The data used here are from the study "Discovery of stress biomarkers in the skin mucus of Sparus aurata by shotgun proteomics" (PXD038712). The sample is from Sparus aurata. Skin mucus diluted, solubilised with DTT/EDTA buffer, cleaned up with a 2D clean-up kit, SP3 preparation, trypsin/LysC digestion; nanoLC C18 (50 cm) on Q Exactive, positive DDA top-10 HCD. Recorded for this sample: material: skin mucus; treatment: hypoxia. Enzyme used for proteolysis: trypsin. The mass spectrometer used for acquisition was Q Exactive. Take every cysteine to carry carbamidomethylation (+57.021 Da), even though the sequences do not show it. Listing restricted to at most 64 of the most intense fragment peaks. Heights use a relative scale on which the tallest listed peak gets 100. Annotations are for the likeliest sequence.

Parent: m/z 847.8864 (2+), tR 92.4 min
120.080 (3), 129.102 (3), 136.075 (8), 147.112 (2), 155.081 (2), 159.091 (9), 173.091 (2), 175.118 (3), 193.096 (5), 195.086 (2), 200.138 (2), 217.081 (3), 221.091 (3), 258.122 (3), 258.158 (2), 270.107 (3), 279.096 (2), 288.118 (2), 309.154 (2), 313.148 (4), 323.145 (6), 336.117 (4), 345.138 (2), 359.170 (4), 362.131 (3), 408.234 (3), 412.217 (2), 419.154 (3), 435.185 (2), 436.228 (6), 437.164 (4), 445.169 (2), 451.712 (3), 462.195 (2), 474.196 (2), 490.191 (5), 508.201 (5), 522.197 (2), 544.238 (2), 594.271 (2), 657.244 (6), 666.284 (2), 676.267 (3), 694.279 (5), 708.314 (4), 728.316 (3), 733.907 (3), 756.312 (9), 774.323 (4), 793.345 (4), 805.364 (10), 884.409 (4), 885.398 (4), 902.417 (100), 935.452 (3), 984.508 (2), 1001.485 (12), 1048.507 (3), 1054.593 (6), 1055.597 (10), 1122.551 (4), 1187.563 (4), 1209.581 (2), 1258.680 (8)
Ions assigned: 147.112 -> y1; 594.271 -> y5; 708.314 -> y6; 805.364 -> y7; 902.417 -> y8; 451.712 -> y8^2; 1001.485 -> y9; 1187.563 -> y10; 221.091 -> b2; 336.117 -> b3; 437.164 -> b4; 508.201 -> b5; 694.279 -> b6; 793.345 -> b7; 129.102 -> y1-H2O; 885.398 -> y8-NH3; 419.154 -> b4-H2O; 490.191 -> b5-H2O; 676.267 -> b6-H2O; 193.096 -> a2; 666.284 -> a6; 155.081 -> TA-H2O internal; 173.091 -> TA internal; 217.081 -> DT internal; 258.122 -> AW internal; 270.107 -> DTA-H2O internal; 279.096 -> YD internal; 288.118 -> DTA internal; 309.154 -> PPN internal; 359.170 -> TAW internal; 474.196 -> DTAW internal; 657.244 -> PPNCGM internal; 136.075 -> imm. Y; 159.091 -> imm. W
Peptide candidates:
1. GYDTAWVPPNCGMVK [99%]
Modified residues: only the fixed ones
Formula: C75H111N19O22S2
Calculated monoisotopic mass: 1693.7592 Da
Explained intensity: 68%
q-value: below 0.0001
Measured neutral mass: 1693.758 Da
Order not fixed by the main ion series: G1-Y2, C11-V14